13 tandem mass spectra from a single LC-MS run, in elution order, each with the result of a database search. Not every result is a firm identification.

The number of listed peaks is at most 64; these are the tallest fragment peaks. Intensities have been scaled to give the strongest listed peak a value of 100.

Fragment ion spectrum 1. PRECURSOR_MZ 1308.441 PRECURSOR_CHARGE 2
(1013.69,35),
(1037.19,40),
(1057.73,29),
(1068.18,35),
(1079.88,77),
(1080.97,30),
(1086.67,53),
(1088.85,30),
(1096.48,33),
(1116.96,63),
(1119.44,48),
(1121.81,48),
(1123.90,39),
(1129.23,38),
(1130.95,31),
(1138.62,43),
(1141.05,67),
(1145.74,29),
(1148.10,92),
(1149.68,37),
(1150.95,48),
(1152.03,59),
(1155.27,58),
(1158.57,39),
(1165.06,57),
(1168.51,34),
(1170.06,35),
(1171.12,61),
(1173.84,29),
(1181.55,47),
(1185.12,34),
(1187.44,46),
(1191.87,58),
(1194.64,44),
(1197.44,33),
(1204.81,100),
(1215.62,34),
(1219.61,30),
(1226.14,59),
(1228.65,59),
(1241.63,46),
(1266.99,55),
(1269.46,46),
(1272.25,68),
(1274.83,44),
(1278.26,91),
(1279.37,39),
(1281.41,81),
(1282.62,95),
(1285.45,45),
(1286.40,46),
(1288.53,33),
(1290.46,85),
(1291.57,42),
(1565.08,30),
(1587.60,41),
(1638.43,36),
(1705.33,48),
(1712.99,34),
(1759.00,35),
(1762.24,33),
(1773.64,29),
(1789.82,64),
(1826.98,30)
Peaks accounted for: none made
Peptide candidates: no reliable match

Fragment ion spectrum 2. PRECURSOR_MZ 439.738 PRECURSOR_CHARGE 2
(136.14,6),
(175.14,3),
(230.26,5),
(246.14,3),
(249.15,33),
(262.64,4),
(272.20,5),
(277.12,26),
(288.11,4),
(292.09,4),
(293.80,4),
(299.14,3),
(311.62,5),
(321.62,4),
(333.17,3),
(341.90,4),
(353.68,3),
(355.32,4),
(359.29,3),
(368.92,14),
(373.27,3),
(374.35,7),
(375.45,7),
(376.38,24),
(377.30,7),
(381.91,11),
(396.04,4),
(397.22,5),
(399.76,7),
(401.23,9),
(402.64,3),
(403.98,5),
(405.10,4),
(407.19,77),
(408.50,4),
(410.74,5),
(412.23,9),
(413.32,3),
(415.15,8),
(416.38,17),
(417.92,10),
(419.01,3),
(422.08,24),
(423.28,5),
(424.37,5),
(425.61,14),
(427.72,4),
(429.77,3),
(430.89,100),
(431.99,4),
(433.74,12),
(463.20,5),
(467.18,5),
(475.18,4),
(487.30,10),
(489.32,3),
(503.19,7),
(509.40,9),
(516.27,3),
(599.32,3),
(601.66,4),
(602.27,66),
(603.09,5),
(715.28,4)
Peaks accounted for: y(1) (175.14), y(2) (246.14), y(4) (374.35), precursor-H2O 2+ (430.89), b(3)-H2O (487.30)
Peptide candidates:
- [TMT6plex]-M[Oxidation]AGGAAR	0.40
- [TMT6plex]-M[Oxidation]GAAAGR	0.15
More than one sequence is compatible with the scan.

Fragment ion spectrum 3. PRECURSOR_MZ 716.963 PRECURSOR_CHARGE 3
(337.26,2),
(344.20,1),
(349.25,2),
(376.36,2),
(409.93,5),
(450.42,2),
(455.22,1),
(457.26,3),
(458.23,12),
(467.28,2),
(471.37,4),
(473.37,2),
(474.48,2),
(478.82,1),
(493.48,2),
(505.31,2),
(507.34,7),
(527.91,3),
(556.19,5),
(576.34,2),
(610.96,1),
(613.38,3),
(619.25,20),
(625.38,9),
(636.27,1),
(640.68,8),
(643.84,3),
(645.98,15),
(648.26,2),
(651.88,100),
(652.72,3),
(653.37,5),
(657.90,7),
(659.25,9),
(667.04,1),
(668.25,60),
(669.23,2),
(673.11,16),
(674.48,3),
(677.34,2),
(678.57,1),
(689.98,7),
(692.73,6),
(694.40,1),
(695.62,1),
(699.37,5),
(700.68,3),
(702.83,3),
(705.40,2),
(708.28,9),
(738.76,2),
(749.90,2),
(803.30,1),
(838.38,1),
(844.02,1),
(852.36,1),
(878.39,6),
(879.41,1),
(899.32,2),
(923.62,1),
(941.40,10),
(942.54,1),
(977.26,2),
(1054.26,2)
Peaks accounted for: none made
Peptide candidates: no peptide assigned

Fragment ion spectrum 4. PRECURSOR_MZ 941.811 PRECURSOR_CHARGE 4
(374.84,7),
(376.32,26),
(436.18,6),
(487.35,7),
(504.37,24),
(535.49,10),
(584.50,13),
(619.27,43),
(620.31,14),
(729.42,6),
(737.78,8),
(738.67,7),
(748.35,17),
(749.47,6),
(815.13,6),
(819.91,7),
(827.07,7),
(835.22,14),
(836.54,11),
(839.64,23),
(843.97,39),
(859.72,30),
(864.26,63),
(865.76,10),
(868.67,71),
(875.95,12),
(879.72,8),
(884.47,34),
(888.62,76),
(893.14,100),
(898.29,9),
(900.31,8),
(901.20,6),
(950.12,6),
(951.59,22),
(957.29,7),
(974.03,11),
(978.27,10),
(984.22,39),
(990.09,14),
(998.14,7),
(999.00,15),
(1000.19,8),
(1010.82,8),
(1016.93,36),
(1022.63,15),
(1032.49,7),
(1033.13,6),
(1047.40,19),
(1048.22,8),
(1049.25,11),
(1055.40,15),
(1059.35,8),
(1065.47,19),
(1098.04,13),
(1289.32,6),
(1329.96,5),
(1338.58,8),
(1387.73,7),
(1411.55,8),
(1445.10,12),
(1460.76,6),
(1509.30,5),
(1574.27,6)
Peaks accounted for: none made
Peptide candidates: no reliable match

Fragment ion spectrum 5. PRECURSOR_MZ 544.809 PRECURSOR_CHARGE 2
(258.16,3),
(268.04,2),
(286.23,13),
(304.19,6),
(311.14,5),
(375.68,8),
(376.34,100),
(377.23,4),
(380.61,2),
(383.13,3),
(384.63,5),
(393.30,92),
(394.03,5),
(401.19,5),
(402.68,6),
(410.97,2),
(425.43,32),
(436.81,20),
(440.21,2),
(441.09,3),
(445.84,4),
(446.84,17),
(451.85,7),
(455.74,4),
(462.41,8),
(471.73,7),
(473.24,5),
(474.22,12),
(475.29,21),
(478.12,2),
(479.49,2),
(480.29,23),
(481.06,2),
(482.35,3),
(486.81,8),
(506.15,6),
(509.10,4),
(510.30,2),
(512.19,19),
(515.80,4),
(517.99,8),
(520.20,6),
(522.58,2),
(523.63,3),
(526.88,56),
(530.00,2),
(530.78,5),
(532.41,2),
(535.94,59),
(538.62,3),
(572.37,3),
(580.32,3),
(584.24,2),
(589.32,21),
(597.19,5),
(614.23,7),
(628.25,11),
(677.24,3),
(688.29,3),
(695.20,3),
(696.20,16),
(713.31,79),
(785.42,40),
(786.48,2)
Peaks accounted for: b(3) (304.19), y(1) (376.34), y(1) isotope (377.23), b(4)-H2O (383.13), y(5) 2+ (393.30), b(4) (401.19), y(6) 2+ (436.81), y(2) (475.29), y(7) 2+ (480.29), precursor-H2O 2+ (535.94), y(3)-NH3 (572.37), y(3) (589.32), b(6)-NH3 (597.19), b(6) (614.23), b(7)-H2O (695.20), b(7)-NH3 (696.20), b(7) (713.31), y(5) (785.42), y(5) isotope (786.48)
Peptide candidates:
- [Acetyl]-SSSPVNVK[TMT6plex]	0.98

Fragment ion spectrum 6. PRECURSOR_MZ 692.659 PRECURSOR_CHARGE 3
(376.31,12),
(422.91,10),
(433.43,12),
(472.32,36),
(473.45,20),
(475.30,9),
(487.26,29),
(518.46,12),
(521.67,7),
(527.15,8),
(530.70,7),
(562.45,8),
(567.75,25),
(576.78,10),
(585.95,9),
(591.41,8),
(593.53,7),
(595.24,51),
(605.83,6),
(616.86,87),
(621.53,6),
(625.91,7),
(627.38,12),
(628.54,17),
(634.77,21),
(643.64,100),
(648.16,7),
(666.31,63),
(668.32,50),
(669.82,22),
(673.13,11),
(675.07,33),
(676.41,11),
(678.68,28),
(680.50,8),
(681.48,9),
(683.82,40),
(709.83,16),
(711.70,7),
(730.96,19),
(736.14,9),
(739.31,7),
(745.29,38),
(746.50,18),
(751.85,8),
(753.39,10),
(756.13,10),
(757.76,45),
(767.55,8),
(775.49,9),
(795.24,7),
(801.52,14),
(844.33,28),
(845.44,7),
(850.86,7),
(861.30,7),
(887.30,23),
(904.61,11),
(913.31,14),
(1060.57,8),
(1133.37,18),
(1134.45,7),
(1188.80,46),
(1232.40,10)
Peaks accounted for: none made
Peptide candidates: no confident match

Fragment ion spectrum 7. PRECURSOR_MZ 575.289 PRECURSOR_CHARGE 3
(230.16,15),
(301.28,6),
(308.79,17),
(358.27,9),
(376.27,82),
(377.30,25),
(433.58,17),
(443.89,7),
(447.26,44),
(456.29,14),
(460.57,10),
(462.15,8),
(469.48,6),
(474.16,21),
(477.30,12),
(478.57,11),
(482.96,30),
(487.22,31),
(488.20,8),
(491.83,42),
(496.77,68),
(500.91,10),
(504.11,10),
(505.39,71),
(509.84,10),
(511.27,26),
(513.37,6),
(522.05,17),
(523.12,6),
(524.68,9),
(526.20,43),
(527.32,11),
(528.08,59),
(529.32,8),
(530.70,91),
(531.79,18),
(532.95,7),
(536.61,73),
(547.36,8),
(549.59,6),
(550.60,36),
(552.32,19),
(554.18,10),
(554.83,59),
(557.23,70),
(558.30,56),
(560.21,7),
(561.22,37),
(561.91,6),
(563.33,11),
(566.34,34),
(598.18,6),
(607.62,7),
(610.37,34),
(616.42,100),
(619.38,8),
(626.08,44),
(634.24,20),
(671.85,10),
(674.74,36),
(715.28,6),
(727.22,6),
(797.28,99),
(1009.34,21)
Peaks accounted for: y(6) 2+ (308.79), y(7) 2+ (358.27), y(4)-H2O (456.29), y(4) (474.16), a(4) (477.30), y(9) 2+ or b(4)-H2O (487.22), b(8) 2+ or b(4) (505.39), y(10) 2+ (536.61), b(9) 2+ (554.83), y(11) 2+ (610.37), y(6) (616.42), b(11) 2+ (626.08), b(5)-H2O (634.24), b(8) (1009.34)
Peptide candidates:
- [Acetyl]-M[Oxidation]DSLFVEEVAASLVR	0.85

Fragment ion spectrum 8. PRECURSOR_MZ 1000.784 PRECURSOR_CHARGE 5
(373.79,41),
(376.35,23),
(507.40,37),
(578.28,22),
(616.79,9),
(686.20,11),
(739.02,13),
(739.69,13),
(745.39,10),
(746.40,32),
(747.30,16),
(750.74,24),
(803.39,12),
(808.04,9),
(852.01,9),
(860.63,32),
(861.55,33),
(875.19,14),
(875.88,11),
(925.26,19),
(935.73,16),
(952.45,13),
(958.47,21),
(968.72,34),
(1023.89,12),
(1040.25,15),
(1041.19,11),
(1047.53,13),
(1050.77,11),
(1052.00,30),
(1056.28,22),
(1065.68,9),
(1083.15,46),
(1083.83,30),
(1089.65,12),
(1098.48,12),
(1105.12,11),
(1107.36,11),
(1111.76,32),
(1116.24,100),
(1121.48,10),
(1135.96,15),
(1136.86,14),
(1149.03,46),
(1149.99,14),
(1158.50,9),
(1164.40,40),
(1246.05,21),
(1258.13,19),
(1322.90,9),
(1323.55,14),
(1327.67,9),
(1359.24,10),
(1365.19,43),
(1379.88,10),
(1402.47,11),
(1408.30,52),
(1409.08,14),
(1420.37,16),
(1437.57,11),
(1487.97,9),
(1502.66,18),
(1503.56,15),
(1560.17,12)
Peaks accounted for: none made
Peptide candidates: no reliable match

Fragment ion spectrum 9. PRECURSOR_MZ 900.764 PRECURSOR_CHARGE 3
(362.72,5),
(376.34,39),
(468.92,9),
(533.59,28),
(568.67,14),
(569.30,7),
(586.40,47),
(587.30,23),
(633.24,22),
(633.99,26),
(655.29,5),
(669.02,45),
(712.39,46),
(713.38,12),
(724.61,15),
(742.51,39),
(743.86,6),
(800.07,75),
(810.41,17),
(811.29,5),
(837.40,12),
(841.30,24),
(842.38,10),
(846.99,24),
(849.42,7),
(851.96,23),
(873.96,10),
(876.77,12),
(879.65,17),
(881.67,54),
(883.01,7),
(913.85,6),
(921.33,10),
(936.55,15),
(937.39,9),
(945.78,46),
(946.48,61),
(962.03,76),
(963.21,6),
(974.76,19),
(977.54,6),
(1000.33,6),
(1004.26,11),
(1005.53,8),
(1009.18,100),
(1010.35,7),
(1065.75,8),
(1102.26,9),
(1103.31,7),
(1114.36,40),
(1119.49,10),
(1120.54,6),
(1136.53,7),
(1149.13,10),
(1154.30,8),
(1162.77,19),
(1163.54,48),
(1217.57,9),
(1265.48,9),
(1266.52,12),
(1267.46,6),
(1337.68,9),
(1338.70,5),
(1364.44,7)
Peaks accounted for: none made
Peptide candidates: no reliable match

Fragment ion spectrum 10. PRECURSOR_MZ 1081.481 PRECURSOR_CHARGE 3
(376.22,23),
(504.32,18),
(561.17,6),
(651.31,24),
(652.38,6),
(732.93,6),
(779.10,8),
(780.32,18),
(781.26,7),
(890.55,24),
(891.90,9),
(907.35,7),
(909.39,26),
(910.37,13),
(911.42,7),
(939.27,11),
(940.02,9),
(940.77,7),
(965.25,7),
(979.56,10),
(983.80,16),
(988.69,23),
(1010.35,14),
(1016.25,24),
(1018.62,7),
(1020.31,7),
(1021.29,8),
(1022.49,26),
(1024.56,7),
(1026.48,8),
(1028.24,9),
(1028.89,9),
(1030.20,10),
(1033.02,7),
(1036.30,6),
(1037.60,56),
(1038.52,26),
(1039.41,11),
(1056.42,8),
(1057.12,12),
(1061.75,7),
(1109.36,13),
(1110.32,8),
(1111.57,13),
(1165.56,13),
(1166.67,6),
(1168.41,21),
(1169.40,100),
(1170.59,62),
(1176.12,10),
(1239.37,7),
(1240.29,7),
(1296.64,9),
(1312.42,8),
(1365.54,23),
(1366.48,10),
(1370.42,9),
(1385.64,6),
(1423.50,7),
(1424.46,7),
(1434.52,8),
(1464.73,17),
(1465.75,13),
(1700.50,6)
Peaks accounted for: none made
Peptide candidates: not identified

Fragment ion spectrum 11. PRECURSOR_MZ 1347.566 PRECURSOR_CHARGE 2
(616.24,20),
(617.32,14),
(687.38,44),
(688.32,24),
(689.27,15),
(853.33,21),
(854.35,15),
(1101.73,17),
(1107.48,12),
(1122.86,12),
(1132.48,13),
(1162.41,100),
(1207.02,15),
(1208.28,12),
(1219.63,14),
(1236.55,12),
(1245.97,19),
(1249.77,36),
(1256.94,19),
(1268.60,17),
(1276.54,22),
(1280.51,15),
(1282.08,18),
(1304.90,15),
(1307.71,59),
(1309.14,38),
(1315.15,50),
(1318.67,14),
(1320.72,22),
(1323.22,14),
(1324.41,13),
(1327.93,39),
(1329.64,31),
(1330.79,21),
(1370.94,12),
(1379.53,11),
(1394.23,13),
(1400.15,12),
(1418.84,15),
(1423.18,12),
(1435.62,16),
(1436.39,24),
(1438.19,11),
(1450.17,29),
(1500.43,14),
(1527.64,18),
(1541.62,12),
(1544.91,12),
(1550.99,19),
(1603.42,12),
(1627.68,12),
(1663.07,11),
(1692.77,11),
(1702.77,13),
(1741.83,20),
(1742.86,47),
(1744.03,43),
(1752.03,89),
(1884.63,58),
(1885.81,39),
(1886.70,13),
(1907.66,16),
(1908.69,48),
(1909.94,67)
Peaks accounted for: none made
Peptide candidates: unknown

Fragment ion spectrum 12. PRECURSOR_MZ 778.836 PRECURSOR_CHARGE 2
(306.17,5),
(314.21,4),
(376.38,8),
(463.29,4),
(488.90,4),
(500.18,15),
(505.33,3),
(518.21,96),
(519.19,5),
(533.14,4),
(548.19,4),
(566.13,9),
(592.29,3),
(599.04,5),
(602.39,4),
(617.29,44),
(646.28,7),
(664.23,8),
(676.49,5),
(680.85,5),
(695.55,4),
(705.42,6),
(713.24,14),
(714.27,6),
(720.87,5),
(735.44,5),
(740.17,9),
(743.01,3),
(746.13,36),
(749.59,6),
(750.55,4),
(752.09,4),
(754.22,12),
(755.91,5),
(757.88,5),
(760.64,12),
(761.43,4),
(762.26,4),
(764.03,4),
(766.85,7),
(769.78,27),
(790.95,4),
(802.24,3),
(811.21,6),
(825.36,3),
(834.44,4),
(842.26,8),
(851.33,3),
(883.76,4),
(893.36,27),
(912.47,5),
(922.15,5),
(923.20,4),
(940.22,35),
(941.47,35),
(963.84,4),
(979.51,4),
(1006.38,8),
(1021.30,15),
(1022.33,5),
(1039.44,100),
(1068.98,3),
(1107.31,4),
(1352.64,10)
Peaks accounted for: y(1) (376.38), y(7) 2+ (566.13), y(3) (617.29), b(6)-H3PO4 (713.24), b(6)-H3PO4 isotope (714.27), y(4) (746.13), precursor-H2O 2+ (769.78), b(6) (811.21), b(7)-H3PO4 (842.26), b(7)-H2O (922.15), b(7) (940.22)
Peptide candidates:
- [Acetyl]-MAT[Phospho]AAY[Phospho]EQLK[TMT6plex]	0.35

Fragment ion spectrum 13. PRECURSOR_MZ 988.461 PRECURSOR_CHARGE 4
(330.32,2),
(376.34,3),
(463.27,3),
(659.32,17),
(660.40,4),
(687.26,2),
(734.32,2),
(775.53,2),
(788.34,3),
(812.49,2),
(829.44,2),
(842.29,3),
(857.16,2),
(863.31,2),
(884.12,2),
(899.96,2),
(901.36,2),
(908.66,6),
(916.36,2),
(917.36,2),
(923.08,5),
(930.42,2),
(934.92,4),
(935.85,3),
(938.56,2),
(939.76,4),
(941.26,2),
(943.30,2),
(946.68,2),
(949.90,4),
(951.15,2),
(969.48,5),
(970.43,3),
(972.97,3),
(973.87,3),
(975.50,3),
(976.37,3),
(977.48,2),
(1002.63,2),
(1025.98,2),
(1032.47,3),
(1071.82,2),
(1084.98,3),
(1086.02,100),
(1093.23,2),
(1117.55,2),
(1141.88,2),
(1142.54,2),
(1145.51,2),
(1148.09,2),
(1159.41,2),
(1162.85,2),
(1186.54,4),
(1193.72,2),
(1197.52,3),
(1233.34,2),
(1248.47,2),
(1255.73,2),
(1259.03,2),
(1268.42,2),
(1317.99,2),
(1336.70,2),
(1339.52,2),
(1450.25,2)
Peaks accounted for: none made
Peptide candidates: not identified

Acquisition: The sample is from Homo sapiens. Conditions of this sample: strain: HEK293T; material: cells; extract: phosphopeptide enrichment (Fe-NTA); fraction: 3. Enzyme used for proteolysis: trypsin. Precursors were fragmented using CID; instrument: Orbitrap Fusion Lumos. Fragment m/z values are accurate only to about 0.5.